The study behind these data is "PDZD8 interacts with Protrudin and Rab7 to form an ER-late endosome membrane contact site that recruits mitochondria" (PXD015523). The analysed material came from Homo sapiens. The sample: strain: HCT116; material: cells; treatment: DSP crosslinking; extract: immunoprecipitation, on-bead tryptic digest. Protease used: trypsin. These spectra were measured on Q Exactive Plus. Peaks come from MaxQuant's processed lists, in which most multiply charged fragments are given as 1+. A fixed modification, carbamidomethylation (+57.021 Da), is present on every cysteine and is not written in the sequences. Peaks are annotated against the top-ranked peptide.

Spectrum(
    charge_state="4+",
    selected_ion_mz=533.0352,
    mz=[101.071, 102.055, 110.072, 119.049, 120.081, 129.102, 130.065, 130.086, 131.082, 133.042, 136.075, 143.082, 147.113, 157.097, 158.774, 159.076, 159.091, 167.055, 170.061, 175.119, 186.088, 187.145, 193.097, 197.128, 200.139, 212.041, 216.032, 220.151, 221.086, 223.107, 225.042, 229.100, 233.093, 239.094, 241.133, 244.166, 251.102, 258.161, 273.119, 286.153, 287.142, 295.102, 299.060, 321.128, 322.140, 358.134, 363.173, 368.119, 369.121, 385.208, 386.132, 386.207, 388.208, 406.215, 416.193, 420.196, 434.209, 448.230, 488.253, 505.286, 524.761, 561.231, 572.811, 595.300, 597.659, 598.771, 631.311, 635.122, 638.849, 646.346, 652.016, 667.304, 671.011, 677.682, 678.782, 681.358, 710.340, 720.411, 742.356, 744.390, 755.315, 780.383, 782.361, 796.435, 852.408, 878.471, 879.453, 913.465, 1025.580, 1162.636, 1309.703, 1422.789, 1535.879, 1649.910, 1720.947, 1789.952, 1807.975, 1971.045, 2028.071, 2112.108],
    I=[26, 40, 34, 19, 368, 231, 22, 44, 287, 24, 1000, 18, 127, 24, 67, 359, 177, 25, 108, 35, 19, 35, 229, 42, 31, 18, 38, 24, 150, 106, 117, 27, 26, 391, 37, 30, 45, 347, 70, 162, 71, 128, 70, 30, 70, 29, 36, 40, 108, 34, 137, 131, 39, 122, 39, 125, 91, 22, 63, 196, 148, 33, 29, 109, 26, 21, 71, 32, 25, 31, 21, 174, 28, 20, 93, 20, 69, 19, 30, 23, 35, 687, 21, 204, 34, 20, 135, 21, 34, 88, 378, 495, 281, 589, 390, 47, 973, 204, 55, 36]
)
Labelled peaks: y(1) +K = 147.113, y(7) = 796.435, y(9) +TK = 1025.580, y(10) +H = 1162.636, y(11) +F = 1309.703, y(12) +I = 1422.789, y(13) +I = 1535.879, y(14) +N = 1649.910, y(15) +A = 1720.947, y(16) +S = 1807.975, y(17) +Y = 1971.045, y(18) +G = 2028.071, b(2) +TG = 159.076, b(3) +Y = 322.140, y(1)-H2O = 129.102, y(1)-NH3 = 130.086, y(10)-H2O++ = 572.811, y(11)-H2O++ = 646.346, a(2) = 131.082, int(AN) = 186.088, int(YS-CO) = 223.107, int(YS-H2O) = 233.093, int(YS) = 251.102, int(SAN) = 273.119, immonium H = 110.072, immonium F = 120.081, immonium Y = 136.075
Matches:
* TGYSANIIFHTKPFYGGKK | 0.99
Formula: C101H149N25O26; Calculated mass: 2128.1106 Da; Intensity explained: 53%; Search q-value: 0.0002; Order taken from the database: T11-K12, P13-K18